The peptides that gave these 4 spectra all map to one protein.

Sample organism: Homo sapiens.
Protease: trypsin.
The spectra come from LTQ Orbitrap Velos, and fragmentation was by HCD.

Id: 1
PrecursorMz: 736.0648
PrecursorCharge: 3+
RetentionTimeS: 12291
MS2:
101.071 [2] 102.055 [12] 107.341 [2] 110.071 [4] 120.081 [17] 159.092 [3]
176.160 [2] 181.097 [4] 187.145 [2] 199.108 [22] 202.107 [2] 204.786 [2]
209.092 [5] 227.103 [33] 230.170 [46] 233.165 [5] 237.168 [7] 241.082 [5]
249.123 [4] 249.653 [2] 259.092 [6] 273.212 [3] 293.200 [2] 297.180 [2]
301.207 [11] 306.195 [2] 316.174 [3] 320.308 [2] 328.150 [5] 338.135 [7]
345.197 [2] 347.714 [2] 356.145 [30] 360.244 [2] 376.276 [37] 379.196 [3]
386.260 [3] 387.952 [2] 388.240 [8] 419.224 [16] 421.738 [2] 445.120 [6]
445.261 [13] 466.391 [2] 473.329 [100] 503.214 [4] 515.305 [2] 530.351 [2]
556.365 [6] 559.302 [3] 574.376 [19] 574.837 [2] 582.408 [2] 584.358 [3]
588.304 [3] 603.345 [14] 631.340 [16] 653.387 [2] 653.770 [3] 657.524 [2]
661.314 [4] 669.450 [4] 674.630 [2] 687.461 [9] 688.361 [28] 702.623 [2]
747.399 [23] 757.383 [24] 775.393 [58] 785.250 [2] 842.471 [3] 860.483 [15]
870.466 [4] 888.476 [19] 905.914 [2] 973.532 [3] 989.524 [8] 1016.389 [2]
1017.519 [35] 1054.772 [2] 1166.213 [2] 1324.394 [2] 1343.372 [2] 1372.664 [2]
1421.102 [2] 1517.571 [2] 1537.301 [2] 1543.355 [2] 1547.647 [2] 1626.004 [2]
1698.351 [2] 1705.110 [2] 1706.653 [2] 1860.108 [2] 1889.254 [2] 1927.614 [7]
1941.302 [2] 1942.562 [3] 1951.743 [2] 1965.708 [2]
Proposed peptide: [+229.1629]-ASGWGSIEPEEFLTPK[+229.1629] [0.99]
Labelled peaks:
* 376.276 = y1
* 473.329 = y2
* 237.168 = y2^2+
* 574.376 = y3
* 687.461 = y4
* 301.207 = b1
* 388.240 = b2
* 445.261 = b3
* 631.340 = b4
* 688.361 = b5
* 775.393 = b6
* 888.476 = b7
* 1017.519 = b8
* 1372.664 = b11
* 556.365 = y3-H2O
* 669.450 = y4-H2O
* 757.383 = b6-H2O
* 870.466 = b7-H2O
* 273.212 = a1
* 360.244 = a2
* 603.345 = a4
* 747.399 = a6
* 860.483 = a7
* 989.524 = a8
* 181.097 = int. TP-H2O
* 199.108 = int. TP
* 209.092 = int. EP-H2O
* 227.103 = int. EP
* 241.082 = int. EE-H2O
* 259.092 = int. EE
* 338.135 = int. EPE-H2O
* 356.145 = int. EPE
* 503.214 = int. PEEF
* 102.055 = immonium E
* 120.081 = immonium F
* 159.092 = immonium W
* 230.170 = whole tag

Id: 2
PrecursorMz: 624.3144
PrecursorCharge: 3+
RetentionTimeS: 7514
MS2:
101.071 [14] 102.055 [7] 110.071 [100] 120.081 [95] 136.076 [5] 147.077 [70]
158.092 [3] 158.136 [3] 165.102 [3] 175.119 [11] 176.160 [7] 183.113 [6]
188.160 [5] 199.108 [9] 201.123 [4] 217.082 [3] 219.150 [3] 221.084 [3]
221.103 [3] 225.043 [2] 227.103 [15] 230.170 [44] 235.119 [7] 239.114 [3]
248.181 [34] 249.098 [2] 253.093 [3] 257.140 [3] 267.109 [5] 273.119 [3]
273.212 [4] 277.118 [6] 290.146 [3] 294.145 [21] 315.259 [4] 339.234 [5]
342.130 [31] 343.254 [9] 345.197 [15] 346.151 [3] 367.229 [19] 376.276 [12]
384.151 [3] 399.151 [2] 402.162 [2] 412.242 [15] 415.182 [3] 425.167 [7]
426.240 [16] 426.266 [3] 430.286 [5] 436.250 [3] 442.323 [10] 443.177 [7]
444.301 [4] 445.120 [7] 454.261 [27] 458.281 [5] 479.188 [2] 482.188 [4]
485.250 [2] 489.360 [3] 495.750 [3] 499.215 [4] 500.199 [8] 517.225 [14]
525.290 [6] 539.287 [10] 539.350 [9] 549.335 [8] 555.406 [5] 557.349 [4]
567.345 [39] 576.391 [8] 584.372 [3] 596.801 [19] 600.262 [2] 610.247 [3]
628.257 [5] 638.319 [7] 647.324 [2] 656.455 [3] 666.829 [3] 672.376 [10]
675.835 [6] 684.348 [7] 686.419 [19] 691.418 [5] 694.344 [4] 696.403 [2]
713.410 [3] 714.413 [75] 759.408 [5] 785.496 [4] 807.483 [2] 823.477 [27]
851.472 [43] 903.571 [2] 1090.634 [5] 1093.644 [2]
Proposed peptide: [+229.1629]-HSLFHPEDTGQVFQ [0.99]
Labelled peaks:
* 147.077 = y1
* 294.145 = y2
* 367.229 = b1
* 454.261 = b2
* 567.345 = b3
* 714.413 = b4
* 851.472 = b5
* 426.240 = b5^2+
* 539.287 = b7^2+
* 596.801 = b8^2+
* 647.324 = b9^2+
* 675.835 = b10^2+
* 277.118 = y2-NH3
* 436.250 = b2-H2O
* 549.335 = b3-H2O
* 696.403 = b4-H2O
* 638.319 = b9-H2O^2+
* 666.829 = b10-H2O^2+
* 339.234 = a1
* 426.266 = a2
* 539.350 = a3
* 686.419 = a4
* 823.477 = a5
* 183.113 = int. SL-H2O
* 199.108 = int. PE-CO
* 201.123 = int. SL
* 217.082 = int. DT
* 227.103 = int. PE
* 235.119 = int. HP
* 342.130 = int. PED
* 402.162 = int. DTGQ
* 443.177 = int. PEDT
* 479.188 = int. HPED
* 485.250 = int. SLFH
* 500.199 = int. PEDTG
* 628.257 = int. PEDTGQ
* 101.071 = immonium Q
* 102.055 = immonium E
* 110.071 = immonium H
* 120.081 = immonium F
* 230.170 = whole tag

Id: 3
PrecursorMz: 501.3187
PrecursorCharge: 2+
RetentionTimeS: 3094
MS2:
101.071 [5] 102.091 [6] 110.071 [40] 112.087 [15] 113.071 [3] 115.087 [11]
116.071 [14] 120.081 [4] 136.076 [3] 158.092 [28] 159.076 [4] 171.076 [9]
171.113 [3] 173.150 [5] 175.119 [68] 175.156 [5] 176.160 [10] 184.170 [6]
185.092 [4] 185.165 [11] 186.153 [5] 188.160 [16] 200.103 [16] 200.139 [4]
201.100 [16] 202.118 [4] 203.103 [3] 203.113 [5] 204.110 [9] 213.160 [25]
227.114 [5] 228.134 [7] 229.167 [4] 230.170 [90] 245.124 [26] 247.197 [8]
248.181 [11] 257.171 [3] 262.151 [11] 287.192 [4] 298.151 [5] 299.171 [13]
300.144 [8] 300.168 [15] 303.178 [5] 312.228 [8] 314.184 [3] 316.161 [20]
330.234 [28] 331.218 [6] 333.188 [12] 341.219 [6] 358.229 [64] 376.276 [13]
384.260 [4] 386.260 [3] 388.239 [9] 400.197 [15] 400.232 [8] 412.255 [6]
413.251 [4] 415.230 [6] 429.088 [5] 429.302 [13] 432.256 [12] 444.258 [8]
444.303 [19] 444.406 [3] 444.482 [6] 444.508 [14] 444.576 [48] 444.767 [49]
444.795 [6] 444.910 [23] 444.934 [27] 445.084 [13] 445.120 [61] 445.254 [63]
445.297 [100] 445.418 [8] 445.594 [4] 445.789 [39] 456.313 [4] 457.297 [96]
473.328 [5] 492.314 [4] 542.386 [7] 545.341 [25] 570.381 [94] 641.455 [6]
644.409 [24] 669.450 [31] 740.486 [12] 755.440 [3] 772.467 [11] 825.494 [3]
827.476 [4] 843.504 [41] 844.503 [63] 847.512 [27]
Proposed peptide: [+229.1629]-QVLVASR [0.99]
Labelled peaks:
* 175.119 = y1
* 262.151 = y2
* 333.188 = y3
* 432.256 = y4
* 545.341 = y5
* 644.409 = y6
* 358.229 = b1
* 457.297 = b2
* 570.381 = b3
* 669.450 = b4
* 740.486 = b5
* 158.092 = y1-NH3
* 245.124 = y2-NH3
* 316.161 = y3-NH3
* 415.230 = y4-NH3
* 330.234 = a1
* 429.302 = a2
* 542.386 = a3
* 641.455 = a4
* 492.314 = precursor-H2O^2+
* 312.228 = int. VLV
* 101.071 = immonium Q
* 112.087 = immonium R-NH3
* 230.170 = whole tag

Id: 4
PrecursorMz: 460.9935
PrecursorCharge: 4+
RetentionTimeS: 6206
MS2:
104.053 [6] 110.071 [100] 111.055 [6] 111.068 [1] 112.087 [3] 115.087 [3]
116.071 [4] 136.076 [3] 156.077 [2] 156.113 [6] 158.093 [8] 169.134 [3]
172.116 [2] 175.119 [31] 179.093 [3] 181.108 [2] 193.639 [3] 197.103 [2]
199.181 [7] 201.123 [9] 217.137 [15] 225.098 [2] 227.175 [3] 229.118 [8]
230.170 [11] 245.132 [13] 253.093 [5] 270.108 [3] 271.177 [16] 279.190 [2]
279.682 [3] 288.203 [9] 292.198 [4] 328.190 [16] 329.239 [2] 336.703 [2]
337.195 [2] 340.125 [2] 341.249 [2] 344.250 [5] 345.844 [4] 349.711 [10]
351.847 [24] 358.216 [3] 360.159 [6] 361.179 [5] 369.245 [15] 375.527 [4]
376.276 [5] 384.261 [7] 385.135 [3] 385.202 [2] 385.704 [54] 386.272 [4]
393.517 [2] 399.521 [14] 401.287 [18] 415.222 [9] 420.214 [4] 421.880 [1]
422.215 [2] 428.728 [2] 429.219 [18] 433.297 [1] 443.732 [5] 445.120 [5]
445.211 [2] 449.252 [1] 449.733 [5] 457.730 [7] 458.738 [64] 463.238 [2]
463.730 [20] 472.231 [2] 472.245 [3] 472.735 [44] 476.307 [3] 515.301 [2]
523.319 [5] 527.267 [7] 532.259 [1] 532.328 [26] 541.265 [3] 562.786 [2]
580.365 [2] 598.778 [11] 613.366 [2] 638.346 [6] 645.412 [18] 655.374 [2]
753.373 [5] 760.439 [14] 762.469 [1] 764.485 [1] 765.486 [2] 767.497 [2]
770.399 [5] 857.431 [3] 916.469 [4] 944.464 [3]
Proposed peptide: [+229.1629]-RPGDDSSHDLMLLR [0.99]
Labelled peaks:
* 175.119 = y1
* 288.203 = y2
* 401.287 = y3
* 532.328 = y4
* 645.412 = y5
* 760.439 = y6
* 449.252 = y7^2+
* 386.272 = b1
* 193.639 = b1^2+
* 655.374 = b4
* 328.190 = b4^2+
* 770.399 = b5
* 385.704 = b5^2+
* 857.431 = b6
* 429.219 = b6^2+
* 944.464 = b7
* 472.735 = b7^2+
* 541.265 = b8^2+
* 361.179 = b8^3+
* 598.778 = b9^2+
* 399.521 = b9^3+
* 158.093 = y1-NH3
* 271.177 = y2-NH3
* 384.261 = y3-NH3
* 515.301 = y4-NH3
* 523.319 = b3-NH3
* 638.346 = b4-NH3
* 753.373 = b5-NH3
* 420.214 = b6-H2O^2+
* 463.730 = b7-H2O^2+
* 532.259 = b8-H2O^2+
* 916.469 = a7
* 197.103 = int. SH-CO
* 199.181 = int. LL-CO
* 201.123 = int. DL-CO
* 217.137 = int. LM-CO
* 225.098 = int. SH
* 227.175 = int. LL
* 229.118 = int. DL
* 245.132 = int. LM
* 253.093 = int. HD
* 270.108 = int. PGD
* 340.125 = int. SHD
* 358.216 = int. LML
* 360.159 = int. DLM
* 385.135 = int. PGDD
* 104.053 = immonium M
* 110.071 = immonium H
* 112.087 = immonium R-NH3
* 230.170 = whole tag

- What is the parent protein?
  Prostate-specific antigen (KLK3, P07288).

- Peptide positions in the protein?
  QVLVASR (39-45), HSLFHPEDTGQVFQ (78-91), RPGDDSSHDLMLLR (112-125), ASGWGSIEPEEFLTPK (154-169).

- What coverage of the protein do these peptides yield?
  51/261 residues (20%).